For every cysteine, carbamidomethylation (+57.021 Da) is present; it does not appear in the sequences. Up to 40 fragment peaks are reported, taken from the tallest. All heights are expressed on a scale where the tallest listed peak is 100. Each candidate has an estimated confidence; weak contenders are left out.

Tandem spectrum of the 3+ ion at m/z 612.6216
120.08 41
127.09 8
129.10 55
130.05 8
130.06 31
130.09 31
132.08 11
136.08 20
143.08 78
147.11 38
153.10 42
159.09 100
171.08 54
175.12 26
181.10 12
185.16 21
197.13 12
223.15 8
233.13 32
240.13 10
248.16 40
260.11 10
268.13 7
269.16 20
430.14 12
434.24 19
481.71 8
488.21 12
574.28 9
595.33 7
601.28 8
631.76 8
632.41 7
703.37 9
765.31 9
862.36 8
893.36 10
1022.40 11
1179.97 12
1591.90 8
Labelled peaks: y1 +K = 147.11; y2 +T = 248.16; y3 +W = 434.24; y9^2 = 601.28; b2 +[Delta:H(2)C(2)]-SG = 171.08; b3 +P = 268.13; b5 +YG = 488.21; y1-18 = 129.10; y1-17 = 130.09; a2 = 143.08; a3 = 240.13; internal-MQ = 260.11; imm. F = 120.08; imm. Y = 136.08; imm. W = 159.09
Peptide call: [Delta:H(2)C(2)]-SGPYGFHEMQELWTK (fairly confident, 90%)
Precursor error: +4.4 ppm; Explained intensity: 60%; Backbone bonds with an ion: 7 of 14; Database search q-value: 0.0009; Protein match: DnaJ homolog subfamily C member 13 (DNAJC13, O75165); Protein positions: 986-1000; Order not fixed by the main ion series: S1-G2, Y4-G5, H7-L12

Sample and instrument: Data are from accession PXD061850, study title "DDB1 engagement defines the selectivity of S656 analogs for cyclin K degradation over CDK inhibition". Sampled organism(s): Homo sapiens. Recorded for this sample: strain: OCI-AML5; material: cells. Proteins were proteolysed with trypsin. Fragmentation was carried out by HCD, with Q Exactive HF as the instrument.